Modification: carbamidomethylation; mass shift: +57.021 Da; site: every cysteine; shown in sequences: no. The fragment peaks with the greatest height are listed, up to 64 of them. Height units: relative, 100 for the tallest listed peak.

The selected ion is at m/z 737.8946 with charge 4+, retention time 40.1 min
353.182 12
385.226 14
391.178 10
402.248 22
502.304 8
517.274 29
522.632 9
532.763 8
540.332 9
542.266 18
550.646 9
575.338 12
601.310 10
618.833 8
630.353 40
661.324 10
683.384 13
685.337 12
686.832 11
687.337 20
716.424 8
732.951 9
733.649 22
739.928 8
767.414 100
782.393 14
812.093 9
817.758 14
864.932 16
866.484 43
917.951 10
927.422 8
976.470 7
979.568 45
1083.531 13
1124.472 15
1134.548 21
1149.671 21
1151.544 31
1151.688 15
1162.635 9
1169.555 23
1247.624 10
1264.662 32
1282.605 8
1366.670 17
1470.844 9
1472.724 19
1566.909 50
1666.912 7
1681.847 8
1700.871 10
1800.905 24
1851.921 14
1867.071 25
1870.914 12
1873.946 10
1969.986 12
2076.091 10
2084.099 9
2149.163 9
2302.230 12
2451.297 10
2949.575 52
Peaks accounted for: 353.182 b3-H2O, 385.226 y3-NH3, 402.248 y3, 517.274 y4, 522.632 y14+++, 532.763 b9-H2O++, 575.338 y10++, 630.353 y5, 733.649 precursor-NH3++++, 767.414 y6, 782.393 b14-H2O++, 864.932 b15++, 866.484 y7, 979.568 y8, 1149.671 y10, 1151.544 b10-H2O, 1169.555 b10, 1366.670 b12-NH3, 1666.912 y15, 1867.071 y17, 1870.914 b17, 1969.986 b18, 2302.230 b21-NH3
Likeliest peptide: ELQKPDSFHSLTPTFAAVLVHIDNLR
Probability correct: 99%
PTMs: none | Formula: C134H210N36O39 | Matched intensity: 49% | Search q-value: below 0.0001 | Protein match: GDH/6PGL endoplasmic bifunctional protein (H6PD, O95479) | Protein's organism: Homo sapiens | Precursor neutral mass: 2947.549 Da | Stretches of unproven order: E1-H9, P13-F15, N24-R26

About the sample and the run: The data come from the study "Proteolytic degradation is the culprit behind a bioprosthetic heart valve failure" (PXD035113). Sample origin: Homo sapiens. Cleavage enzyme: trypsin. The peptides were measured on maXis.